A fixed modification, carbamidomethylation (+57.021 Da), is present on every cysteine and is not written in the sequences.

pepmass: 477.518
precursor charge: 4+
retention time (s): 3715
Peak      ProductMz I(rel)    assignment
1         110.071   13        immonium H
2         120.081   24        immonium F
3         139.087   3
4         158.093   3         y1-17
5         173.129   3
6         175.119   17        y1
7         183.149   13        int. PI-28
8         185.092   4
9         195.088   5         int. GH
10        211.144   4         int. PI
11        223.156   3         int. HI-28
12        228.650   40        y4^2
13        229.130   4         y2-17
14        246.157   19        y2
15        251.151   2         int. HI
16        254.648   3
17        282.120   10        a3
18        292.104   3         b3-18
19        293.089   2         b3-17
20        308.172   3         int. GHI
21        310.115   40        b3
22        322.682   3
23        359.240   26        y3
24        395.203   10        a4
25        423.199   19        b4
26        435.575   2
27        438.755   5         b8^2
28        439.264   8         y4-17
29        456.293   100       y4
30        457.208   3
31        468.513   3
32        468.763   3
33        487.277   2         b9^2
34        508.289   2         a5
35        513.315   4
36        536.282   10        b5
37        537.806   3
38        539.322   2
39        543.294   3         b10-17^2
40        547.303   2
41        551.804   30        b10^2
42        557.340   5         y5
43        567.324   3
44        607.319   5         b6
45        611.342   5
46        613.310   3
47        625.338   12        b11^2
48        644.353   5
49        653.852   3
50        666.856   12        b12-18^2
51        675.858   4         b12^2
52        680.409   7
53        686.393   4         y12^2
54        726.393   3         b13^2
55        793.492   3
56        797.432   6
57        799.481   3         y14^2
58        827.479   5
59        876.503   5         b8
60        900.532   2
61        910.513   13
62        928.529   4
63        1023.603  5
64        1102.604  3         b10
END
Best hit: N(deam)GHILALRPEFTTPIAR
Reliability: confident
PTMs: deamidation on N1
Molecular formula: C86H139N25O24
Calculated monoisotopic mass: 1906.0425 Da
Matched intensity: 82%
Protein match: ATP phosphoribosyltransferase regulatory subunit (hisZ, A0A857DJK5)
Protein's organism: Dehalobacter restrictus
Measured neutral mass: 1906.043 Da

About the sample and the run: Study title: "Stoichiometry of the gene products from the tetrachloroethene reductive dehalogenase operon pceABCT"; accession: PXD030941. Sampled organism(s): Dehalobacter restrictus. Protein cleavage by trypsin. The measurements used Orbitrap Exploris 480 as the mass spectrometer and HCD for fragmentation.